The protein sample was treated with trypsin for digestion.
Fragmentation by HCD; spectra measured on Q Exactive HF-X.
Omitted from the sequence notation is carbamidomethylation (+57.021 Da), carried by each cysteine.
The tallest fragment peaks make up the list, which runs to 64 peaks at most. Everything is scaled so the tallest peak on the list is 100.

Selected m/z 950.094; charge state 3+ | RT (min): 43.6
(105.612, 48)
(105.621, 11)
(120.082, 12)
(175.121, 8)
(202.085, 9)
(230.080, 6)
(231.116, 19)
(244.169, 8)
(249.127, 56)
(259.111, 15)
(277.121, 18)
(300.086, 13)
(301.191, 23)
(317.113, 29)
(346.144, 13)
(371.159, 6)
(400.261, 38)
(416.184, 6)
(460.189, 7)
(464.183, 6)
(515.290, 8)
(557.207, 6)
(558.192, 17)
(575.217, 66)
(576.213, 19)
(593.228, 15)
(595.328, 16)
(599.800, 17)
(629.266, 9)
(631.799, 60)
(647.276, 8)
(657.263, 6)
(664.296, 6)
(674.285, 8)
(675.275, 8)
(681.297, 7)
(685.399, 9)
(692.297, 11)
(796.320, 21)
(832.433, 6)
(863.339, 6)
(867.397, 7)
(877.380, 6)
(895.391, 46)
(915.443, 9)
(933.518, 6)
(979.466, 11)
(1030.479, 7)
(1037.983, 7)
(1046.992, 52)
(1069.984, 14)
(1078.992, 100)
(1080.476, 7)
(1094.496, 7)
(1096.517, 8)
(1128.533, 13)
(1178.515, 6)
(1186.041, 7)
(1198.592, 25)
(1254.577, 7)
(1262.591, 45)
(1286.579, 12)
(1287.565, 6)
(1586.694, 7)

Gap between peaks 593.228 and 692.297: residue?
The observed gap, 99.069, agrees with the residue mass of valine (V), 99.068.

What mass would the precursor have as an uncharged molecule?
The expression (m/z − 1.00728) × 3 evaluates to 2847.260 Da.

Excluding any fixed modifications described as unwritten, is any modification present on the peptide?
Yep: oxidation on M18 and oxidation on M19.

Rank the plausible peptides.
EFSNDVPTETHDDVPADM[Oxidation]M[Oxidation]GLDVGPK, probability 99%

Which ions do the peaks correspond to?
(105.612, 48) [?]
(105.621, 11) [?]
(120.082, 12) [immonium F]
(175.121, 8) [?]
(202.085, 9) [int(SN)]
(230.080, 6) [int(ND)]
(231.116, 19) [?]
(244.169, 8) [y2]
(249.127, 56) [a2]
(259.111, 15) [b2-18]
(277.121, 18) [b2]
(300.086, 13) [?]
(301.191, 23) [y3]
(317.113, 29) [int(SND)]
(346.144, 13) [b3-18]
(371.159, 6) [?]
(400.261, 38) [y4]
(416.184, 6) [int(SNDV)]
(460.189, 7) [b4-18]
(464.183, 6) [int(FSND)]
(515.290, 8) [y5]
(557.207, 6) [?]
(558.192, 17) [?]
(575.217, 66) [b5-18]
(576.213, 19) [?]
(593.228, 15) [b5]
(595.328, 16) [?]
(599.800, 17) [y12-64^2]
(629.266, 9) [?]
(631.799, 60) [y12^2]
(647.276, 8) [?]
(657.263, 6) [?]
(664.296, 6) [?]
(674.285, 8) [b6-18]
(675.275, 8) [b6-17]
(681.297, 7) [int(PTETHD)]
(685.399, 9) [y7]
(692.297, 11) [b6]
(796.320, 21) [?]
(832.433, 6) [y8]
(863.339, 6) [?]
(867.397, 7) [?]
(877.380, 6) [?]
(895.391, 46) [?]
(915.443, 9) [?]
(933.518, 6) [?]
(979.466, 11) [y9]
(1030.479, 7) [?]
(1037.983, 7) [?]
(1046.992, 52) [y20-64^2]
(1069.984, 14) [y20-18^2]
(1078.992, 100) [y20^2]
(1080.476, 7) [?]
(1094.496, 7) [y10]
(1096.517, 8) [?]
(1128.533, 13) [y21^2]
(1178.515, 6) [?]
(1186.041, 7) [y22^2]
(1198.592, 25) [y12-64]
(1254.577, 7) [y24-64^2]
(1262.591, 45) [y12]
(1286.579, 12) [y24^2]
(1287.565, 6) [?]
(1586.694, 7) [b14]